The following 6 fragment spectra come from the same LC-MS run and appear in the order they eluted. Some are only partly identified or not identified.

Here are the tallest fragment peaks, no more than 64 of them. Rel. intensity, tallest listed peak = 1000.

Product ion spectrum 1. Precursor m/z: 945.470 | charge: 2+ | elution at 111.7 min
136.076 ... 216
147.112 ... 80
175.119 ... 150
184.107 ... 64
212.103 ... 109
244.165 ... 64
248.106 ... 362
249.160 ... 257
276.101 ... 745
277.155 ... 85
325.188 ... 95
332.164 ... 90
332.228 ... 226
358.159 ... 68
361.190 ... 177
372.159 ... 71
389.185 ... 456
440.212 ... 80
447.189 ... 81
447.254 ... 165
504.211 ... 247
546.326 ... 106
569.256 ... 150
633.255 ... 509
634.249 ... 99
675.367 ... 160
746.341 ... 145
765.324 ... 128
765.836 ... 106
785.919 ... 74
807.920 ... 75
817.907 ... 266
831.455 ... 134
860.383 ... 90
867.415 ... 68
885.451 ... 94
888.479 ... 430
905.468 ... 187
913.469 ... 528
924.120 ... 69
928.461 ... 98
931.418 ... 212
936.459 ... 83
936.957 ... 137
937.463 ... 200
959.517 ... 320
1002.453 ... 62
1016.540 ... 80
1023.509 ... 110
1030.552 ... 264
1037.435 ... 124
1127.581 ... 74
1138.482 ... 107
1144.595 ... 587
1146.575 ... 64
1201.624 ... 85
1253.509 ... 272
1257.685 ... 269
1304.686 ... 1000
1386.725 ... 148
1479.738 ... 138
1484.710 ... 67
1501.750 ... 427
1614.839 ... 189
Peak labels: 147.11 = y1, 332.23 = y3, 447.25 = y4, 546.33 = y5, 675.37 = y6, 831.46 = y8, 888.48 = y9, 959.52 = y10, 1030.55 = y11, 1144.60 = y12, 1257.69 = y13, 1386.73 = y14, 1501.75 = y15, 1614.84 = y16, 807.92 = y16++, 276.10 = b2, 389.19 = b3, 504.21 = b4, 633.26 = b5, 746.34 = b6, 860.38 = b7, 931.42 = b8, 1002.45 = b9, 1127.58 = y12-NH3, 1484.71 = y15-NH3, 212.10 = b2-CH4SO, 325.19 = b3-CH4SO, 440.21 = b4-CH4SO, 569.26 = b5-CH4SO, 867.42 = b8-CH4SO, 248.11 = a2, 361.19 = a3, 913.47 = parent-CH4SO++, 936.46 = parent-H2O++, 936.96 = parent-NH3++, 358.16 = internal IDE, 937.46 = parent-NH3++ 13C
Ranking:
  (cam)-M(ox)AIDEINAAGGVEVDGKK (confidence 0.75)

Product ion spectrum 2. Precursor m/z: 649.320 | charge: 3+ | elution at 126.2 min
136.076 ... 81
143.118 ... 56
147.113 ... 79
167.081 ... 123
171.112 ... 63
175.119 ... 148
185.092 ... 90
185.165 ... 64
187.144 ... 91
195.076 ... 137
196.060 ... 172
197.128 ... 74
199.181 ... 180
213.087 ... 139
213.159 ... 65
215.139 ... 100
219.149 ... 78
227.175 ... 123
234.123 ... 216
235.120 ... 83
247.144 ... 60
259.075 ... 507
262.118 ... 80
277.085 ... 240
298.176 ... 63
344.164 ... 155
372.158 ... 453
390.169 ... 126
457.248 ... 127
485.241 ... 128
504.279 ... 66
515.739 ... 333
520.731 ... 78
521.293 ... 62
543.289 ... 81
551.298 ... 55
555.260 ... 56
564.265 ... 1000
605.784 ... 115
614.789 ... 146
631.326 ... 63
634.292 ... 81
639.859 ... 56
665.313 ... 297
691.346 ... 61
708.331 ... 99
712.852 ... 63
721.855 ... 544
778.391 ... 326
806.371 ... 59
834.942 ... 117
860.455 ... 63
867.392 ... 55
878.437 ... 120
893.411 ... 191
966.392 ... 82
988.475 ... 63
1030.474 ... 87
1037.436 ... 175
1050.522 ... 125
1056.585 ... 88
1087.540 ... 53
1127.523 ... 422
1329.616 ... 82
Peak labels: 175.12 = y1, 778.39 = y6, 893.41 = y7, 1030.47 = y8, 515.74 = y8++, 1127.52 = y9, 564.27 = y9++, 614.79 = y10++, 1329.62 = y11, 665.31 = y11++, 721.86 = y12++, 834.94 = y14++, 277.09 = b2, 390.17 = b3, 555.26 = y9-H2O++, 605.78 = y10-H2O++, 213.09 = b2-CH4SO, 259.08 = b2-H2O, 372.16 = b3-H2O, 485.24 = b4-H2O, 187.14 = internal IT-CO, 197.13 = internal IT-H2O, 199.18 = internal LI-CO, 215.14 = internal IT, 227.18 = internal LI, 235.12 = internal PH
Ranking:
  EM(ox)LIITTPHDQEAFQR as its M+1 isotope (confidence 0.99)
Calculated monoisotopic mass: 1943.9411 Da
Intensity explained: 65%

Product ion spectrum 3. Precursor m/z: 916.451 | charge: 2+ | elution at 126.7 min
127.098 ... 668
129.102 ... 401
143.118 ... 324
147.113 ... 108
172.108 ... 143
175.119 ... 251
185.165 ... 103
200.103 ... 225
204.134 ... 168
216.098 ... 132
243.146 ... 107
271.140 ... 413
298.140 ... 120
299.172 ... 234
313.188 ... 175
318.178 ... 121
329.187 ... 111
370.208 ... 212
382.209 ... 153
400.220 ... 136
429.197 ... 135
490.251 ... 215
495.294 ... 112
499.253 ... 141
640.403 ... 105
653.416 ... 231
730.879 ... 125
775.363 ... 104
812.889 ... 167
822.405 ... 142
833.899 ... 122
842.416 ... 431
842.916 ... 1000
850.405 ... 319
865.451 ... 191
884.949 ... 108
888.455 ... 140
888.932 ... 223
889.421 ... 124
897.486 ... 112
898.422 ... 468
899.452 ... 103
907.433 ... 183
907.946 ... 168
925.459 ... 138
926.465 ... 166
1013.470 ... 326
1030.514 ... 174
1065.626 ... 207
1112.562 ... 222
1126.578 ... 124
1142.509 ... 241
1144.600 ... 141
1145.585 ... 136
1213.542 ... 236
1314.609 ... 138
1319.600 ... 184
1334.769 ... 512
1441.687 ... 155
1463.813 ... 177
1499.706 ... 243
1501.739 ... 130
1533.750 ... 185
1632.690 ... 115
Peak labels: 147.11 = y1, 204.13 = y2, 1030.51 = y10, 1319.60 = y13, 1533.75 = y15, 299.17 = b2, 400.22 = b3, 1499.71 = b14, 129.10 = y1-H2O, 1013.47 = y10-NH3, 822.41 = y16-H2O++, 382.21 = b3-H2O, 495.29 = b4-H2O, 143.12 = a1, 907.43 = parent-H2O++, 907.95 = parent-NH3++
Ranking:
  (cam)-IQTISSDGPTVDDIEGK (confidence 0.40)

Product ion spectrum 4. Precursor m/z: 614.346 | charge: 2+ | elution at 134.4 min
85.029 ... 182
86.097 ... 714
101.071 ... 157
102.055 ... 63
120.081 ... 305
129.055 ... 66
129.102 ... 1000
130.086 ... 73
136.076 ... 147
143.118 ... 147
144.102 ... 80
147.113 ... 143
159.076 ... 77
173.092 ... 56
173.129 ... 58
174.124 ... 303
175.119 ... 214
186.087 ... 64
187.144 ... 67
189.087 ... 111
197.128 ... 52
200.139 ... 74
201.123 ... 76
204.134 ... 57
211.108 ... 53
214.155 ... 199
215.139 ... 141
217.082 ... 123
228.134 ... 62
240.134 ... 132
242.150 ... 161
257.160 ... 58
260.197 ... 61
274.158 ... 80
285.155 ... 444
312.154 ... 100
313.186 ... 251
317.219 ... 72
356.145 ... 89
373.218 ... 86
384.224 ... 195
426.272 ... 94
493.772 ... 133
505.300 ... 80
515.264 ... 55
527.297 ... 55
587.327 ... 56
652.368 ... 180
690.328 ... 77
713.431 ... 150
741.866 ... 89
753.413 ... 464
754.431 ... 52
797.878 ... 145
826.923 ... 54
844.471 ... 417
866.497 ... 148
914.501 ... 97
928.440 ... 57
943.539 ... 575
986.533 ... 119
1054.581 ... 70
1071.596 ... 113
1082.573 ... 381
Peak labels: 175.12 = y1, 373.22 = y3, 713.43 = y6, 844.47 = y7, 943.54 = y8, 1071.60 = y9, 285.16 = b2, 384.22 = b3, 515.26 = b4, 527.30 = y9-H2O++, 129.10 = a1, 257.16 = a2, 200.14 = internal QV-CO, 214.16 = internal QL-CO, 228.13 = internal QV, 242.15 = internal QL, 86.10 = immonium L/I, 101.07 = immonium Q
Ranking:
  (cam)-VQVMVQLPTR (confidence 0.85)
Calculated monoisotopic mass: 1226.6805 Da
Intensity explained: 46%

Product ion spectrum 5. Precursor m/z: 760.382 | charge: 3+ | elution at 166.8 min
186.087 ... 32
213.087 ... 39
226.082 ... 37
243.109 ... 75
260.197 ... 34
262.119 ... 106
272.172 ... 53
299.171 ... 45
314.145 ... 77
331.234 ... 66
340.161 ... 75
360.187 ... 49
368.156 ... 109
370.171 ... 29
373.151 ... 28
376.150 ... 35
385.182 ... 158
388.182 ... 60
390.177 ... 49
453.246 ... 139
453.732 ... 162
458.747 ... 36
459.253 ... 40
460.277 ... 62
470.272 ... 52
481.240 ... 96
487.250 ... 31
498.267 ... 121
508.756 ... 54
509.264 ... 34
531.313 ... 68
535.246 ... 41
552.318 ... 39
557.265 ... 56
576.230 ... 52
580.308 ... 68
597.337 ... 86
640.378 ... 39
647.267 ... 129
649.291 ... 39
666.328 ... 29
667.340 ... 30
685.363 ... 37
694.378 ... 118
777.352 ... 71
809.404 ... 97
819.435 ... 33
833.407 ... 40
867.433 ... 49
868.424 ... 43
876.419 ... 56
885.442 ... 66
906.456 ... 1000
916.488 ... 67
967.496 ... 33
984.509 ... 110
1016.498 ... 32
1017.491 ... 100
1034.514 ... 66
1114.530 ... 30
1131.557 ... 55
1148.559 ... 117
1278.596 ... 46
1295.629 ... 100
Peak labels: 260.20 = y2, 331.23 = y3, 460.28 = y4, 531.31 = y5, 694.38 = y6, 809.40 = y7, 906.46 = y8, 453.73 = y8++, 1034.51 = y9, 1148.56 = y10, 1295.63 = y11, 314.15 = b4, 385.18 = b5, 498.27 = b6, 597.34 = b7, 885.44 = b11, 984.51 = b12, 1016.50 = y9-H2O, 1017.49 = y9-NH3, 508.76 = y9-H2O++, 1278.60 = y11-NH3, 368.16 = b5-NH3, 481.24 = b6-NH3, 580.31 = b7-NH3, 667.34 = b8-NH3, 867.43 = b11-H2O, 470.27 = a6, 186.09 = internal AN, 213.09 = internal PD, 243.11 = internal NQ, 262.12 = internal FN, 299.17 = internal NAI, 340.16 = internal NQP, 376.15 = internal PDY, 390.18 = internal FNQ, 576.23 = internal PDYAE, 647.27 = internal PDYAEA
Ranking:
  AGANAIVSGSGVFNQPDYAEAIK (confidence 0.98)
Calculated monoisotopic mass: 2278.1230 Da
Intensity explained: 75%
Cleavage: one end was not made by the enzyme

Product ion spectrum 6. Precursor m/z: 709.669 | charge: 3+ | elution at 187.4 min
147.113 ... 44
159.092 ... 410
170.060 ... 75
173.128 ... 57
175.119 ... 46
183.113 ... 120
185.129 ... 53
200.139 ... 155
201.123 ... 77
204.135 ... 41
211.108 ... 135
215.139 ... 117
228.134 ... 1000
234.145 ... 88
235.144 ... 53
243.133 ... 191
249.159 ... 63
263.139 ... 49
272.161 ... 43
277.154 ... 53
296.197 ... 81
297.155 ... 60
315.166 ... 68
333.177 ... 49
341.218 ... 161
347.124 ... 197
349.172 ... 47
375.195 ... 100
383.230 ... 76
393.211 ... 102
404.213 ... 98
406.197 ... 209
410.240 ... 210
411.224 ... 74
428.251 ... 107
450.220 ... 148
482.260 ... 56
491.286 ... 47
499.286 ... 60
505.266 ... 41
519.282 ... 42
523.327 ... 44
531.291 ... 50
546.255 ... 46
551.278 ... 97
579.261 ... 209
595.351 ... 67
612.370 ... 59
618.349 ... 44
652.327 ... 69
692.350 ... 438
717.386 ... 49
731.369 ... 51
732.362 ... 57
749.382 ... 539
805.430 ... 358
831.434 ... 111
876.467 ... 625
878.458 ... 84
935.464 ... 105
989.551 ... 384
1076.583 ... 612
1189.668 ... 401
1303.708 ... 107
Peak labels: 147.11 = y1, 333.18 = y2, 404.21 = y3, 551.28 = y4, 652.33 = y5, 749.38 = y6, 375.20 = y6++, 935.46 = y7, 243.13 = b2, 406.20 = b3, 519.28 = b4, 618.35 = b5, 315.17 = y2-H2O, 731.37 = y6-H2O, 732.36 = y6-NH3, 215.14 = a2, 491.29 = a4, 505.27 = internal EYIV, 159.09 = immonium W
Ranking:
  IEYIVEDGASDWPTFAE(cam)K (confidence 0.60)
  IEYIVEDGASDWPTFAEK(cam) (confidence 0.15)

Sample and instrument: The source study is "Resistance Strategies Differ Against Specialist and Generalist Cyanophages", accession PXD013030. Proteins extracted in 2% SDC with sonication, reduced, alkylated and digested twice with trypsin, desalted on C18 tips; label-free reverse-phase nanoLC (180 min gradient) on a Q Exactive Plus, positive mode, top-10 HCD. Sample details: organism: Synechococcus; treatment: cyanophage infection. The proteins were cleaved with trypsin. Fragmentation was done with HCD.